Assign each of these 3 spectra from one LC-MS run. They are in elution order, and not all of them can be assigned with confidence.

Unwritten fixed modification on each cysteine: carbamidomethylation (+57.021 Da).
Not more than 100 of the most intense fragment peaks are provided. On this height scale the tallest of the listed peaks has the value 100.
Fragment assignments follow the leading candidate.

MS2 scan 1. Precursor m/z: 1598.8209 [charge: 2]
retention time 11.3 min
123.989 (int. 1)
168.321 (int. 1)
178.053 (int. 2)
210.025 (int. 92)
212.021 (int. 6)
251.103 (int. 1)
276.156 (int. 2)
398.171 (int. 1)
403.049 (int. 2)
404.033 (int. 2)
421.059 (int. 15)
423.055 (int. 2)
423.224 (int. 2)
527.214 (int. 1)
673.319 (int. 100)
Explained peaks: none made
Proposed sequence: none found

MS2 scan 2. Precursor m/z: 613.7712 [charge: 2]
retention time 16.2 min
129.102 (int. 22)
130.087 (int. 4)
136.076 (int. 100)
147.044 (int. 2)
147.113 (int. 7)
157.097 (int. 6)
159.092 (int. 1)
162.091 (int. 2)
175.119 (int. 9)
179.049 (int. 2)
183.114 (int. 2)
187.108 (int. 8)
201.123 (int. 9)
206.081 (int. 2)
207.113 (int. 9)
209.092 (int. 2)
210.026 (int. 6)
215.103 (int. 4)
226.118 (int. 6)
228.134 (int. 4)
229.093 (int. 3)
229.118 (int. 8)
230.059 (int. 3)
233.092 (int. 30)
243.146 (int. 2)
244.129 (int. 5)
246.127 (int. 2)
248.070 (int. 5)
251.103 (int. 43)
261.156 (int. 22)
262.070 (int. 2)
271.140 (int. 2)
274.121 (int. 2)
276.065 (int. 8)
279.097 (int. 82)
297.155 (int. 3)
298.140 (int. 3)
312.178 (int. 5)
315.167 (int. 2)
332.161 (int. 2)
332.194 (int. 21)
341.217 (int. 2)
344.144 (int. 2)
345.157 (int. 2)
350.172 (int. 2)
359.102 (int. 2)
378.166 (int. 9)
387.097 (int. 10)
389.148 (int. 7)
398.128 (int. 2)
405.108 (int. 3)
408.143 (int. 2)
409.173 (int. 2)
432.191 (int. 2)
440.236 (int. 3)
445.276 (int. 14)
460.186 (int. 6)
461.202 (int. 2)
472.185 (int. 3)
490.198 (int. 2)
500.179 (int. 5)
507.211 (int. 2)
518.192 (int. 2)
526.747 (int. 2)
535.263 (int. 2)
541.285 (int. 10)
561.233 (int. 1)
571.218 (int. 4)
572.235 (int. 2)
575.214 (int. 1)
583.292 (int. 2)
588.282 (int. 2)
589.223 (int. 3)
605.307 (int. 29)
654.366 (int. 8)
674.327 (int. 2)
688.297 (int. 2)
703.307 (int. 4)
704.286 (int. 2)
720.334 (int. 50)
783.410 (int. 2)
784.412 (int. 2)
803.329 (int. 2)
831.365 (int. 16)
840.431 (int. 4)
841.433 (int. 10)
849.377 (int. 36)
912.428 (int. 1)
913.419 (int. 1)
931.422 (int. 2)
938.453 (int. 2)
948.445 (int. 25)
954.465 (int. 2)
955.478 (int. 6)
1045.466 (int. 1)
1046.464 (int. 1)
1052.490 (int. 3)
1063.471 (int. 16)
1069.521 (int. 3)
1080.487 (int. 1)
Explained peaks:
y1 +K: 147.113
y8: 849.377
y9 +V: 948.445
y10 +D: 1063.471
b2 +YD: 279.097
b3 +V: 378.166
y1-H2O: 129.102
y1-NH3: 130.087
y8-H2O: 831.365
y9-NH3: 931.422
y10-H2O: 1045.466
a2: 251.103
a3: 350.172
internal DV-CO: 187.108
internal DV: 215.103
internal AAM: 274.121
imm(Y): 136.076
y10-H2O isotope: 1046.464
Proposed sequence: YDVAAMGQDEK, 45%

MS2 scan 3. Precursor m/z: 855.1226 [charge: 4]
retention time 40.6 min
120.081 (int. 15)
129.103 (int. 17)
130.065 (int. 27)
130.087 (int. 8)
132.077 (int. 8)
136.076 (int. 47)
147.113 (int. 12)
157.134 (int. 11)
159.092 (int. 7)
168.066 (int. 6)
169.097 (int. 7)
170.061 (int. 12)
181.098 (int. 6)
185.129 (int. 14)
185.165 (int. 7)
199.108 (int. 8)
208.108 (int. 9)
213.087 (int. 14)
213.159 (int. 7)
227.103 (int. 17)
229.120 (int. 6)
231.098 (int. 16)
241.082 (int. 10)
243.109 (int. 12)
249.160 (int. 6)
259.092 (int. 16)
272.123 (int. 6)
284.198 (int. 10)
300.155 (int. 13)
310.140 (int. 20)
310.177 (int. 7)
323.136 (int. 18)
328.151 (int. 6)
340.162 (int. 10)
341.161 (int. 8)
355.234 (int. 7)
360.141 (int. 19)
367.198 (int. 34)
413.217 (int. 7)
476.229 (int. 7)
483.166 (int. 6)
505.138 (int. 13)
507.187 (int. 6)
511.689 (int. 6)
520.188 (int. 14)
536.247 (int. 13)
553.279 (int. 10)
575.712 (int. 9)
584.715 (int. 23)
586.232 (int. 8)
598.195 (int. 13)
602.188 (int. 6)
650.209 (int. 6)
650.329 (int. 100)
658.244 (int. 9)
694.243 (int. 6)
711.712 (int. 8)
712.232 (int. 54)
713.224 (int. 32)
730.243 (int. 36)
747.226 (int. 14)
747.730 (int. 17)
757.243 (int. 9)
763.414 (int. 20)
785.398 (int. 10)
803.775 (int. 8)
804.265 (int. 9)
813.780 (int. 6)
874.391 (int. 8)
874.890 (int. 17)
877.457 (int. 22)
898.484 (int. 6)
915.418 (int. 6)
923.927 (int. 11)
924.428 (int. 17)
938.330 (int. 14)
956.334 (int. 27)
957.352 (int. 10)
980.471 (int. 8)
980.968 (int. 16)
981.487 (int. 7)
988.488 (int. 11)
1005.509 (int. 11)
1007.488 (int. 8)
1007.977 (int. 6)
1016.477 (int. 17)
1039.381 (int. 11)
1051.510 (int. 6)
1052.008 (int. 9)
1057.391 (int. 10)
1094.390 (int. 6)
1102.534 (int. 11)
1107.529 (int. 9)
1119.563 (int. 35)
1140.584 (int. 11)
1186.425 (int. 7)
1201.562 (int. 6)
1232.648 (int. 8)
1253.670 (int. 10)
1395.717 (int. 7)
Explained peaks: none made
Proposed sequence: unidentified

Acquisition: The origin of the sample is Homo sapiens. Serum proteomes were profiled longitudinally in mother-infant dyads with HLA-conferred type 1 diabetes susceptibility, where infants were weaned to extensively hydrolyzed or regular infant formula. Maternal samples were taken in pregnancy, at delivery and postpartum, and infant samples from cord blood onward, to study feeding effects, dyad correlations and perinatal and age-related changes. Sample details: material: serum; clinical group: HLA-conferred type 1 diabetes risk; time: time of delivery. The peptides result from digestion with trypsin. Which instrument and fragmentation? Q Exactive HF and HCD.